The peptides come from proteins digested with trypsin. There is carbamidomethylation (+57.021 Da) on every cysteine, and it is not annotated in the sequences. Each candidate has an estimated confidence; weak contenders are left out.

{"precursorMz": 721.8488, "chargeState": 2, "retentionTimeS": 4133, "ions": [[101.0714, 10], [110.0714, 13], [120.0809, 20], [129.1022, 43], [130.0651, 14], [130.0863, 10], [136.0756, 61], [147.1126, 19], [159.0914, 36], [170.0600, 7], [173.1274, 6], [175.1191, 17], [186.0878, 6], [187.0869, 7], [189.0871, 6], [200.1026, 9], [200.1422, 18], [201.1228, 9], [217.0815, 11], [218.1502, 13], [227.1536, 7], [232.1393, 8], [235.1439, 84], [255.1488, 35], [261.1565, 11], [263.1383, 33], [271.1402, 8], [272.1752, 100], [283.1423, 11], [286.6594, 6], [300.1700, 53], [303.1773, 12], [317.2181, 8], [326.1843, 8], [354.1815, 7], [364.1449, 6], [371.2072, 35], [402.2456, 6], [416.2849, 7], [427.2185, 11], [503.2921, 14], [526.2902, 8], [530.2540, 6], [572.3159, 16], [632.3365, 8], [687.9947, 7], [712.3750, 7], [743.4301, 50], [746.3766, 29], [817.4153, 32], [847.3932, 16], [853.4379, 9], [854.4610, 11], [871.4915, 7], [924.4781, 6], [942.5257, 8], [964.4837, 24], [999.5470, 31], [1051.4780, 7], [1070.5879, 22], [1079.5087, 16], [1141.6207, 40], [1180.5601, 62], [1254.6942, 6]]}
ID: YVTDFANETVAGR - confident, 99%
Precursor error: -0.5 ppm | Explained intensity: 34% | Cleavages seen: 11 of 12 | Order not shown by the fragments: Y1-V2
Annotation: 235.14 a2+ | 1180.56 y11+ | 136.08 Y immonium | 263.14 b2+ | 817.42 y8+ | 746.38 y7+ | 964.48 y9+ | 120.08 F immonium | 175.12 y1+ | 1079.51 y10+ | 503.29 y5+ | 303.18 y3+ | 632.34 y6+ | 232.14 y2+ | 402.25 y4+
Likely co-fragmented peptide: WLAAGAQPTEVVAK (2+), giving 147.11 y1+ | 218.15 y2+ | 300.17 b2+ | 317.22 y3+ | 371.21 b3+ | 416.28 y4+ | 743.43 y7+ | 871.49 y8+ | 942.53 y9+ | 999.55 y10+ | 1070.59 y11+ | 1141.62 y12+